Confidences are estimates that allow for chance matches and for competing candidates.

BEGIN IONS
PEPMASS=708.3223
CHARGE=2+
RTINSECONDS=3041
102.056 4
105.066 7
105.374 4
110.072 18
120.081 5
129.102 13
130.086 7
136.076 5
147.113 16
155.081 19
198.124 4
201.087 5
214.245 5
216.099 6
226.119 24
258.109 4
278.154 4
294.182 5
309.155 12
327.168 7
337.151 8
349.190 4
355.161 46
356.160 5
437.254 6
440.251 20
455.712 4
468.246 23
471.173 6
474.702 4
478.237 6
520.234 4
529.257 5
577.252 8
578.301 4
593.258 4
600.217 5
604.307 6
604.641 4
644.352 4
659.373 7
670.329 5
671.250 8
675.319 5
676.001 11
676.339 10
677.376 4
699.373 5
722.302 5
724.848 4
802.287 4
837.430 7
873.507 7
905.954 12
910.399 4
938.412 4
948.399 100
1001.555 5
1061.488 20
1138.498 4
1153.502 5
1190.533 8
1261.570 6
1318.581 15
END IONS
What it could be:
1. PGAELPEEDEAMK - firm, 99%
Error: +1.0 ppm
Explained intensity: 66%
Source protein: Ryanodine receptor 2 (Ryr2, E9Q401)
Position in protein: 3646-3658
Taxon: Mus musculus
Measured neutral mass: 1414.630 Da
Order taken from the database: P6-E7
Interpreted peaks: imm(E) at 102.056, y1-H2O at 129.102, y1-NH3 at 130.086, y1 at 147.113, b2 at 155.081, a3 at 198.124, internal AE at 201.087, b3 at 226.119, internal GAE at 258.109, y2 at 278.154, a4 at 327.168, b4-H2O at 337.151, y3 at 349.190, b4 at 355.161, a5 at 440.251, b5 at 468.246, internal PEED at 471.173, y8²⁺ at 474.702, y4 at 478.237, y5 at 593.258, internal PEEDE at 600.217, internal PEEDEA at 671.250, y6 at 722.302, b9 at 938.412, y8 at 948.399, y9 at 1061.488, b11 at 1138.498, y10 at 1190.533, y11 at 1261.570, y12 at 1318.581

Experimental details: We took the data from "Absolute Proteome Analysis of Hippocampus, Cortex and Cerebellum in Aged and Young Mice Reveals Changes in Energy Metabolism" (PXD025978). The sample was taken from Mus musculus. Conditions of this sample: strain: C57BL/10J; extract: SDS lysate, MED FASP LysC and trypsin digest. The proteins had been digested by trypsin. Recorded with HCD fragmentation (instrument: Q Exactive HF).